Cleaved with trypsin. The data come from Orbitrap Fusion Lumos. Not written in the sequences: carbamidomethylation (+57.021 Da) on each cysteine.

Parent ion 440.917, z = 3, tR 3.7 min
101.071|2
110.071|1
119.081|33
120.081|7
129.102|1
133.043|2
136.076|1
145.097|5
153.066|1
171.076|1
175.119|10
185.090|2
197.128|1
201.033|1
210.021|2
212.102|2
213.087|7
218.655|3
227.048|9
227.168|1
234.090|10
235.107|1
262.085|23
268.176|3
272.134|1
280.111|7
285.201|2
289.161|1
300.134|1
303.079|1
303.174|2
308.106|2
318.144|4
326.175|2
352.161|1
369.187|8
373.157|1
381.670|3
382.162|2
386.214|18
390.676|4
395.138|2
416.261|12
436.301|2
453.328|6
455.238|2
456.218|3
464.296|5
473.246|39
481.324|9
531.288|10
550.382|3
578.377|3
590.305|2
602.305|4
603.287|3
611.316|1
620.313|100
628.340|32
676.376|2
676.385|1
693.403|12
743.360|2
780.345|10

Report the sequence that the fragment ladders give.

The neutral mass calculated from the precursor m/z 440.917 and charge 3+ is 1319.729 Da.

With water plus a proton (19.018) as the starting point, the y ladder from the C-terminus reads:
y1 175.119: +156.101 = R
y2 303.174: +128.055 = Q
y3 416.261: +113.087 = L/I
y4 531.288: +115.027 = D
y5 628.340: +97.052 = P
y6 743.360: +115.020 = D
Last y -> MH+ (whole peptide): 577.38 = an unassigned stretch

b ladder, starting at 1.007 for a proton, read from the N-terminus:
b2 285.201: +284.194 = a gap that may be K + R (this step gives no order)
b4 481.324: +196.123 = a gap that may be P + V (this step gives no order)
b5 578.377: +97.053 = P
b6 693.403: +115.026 = D

Sequence with mass gaps: <gap 284.194><gap 196.123>PDPDLQR. Mass does not tell L from I, so L stands for either.

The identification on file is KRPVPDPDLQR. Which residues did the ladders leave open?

284.194 Da is KR, whose residues add up to 284.196.
196.123 Da is PV, whose residues add up to 196.121.
Total: 1319.731 Da calculated, 1319.729 Da from the precursor.

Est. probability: 99%
Assignments:
628.340 → y5
693.403 → b6
416.261 → y3
531.288 → y4
175.119 → y1
481.324 → b4
453.328 → a4
464.296 → b4-NH3
268.176 → b2-NH3
578.377 → b5
550.382 → a5
101.071 → immonium Q
676.376 → b6-NH3
743.360 → y6
303.174 → y2
285.201 → b2
611.316 → y5-NH3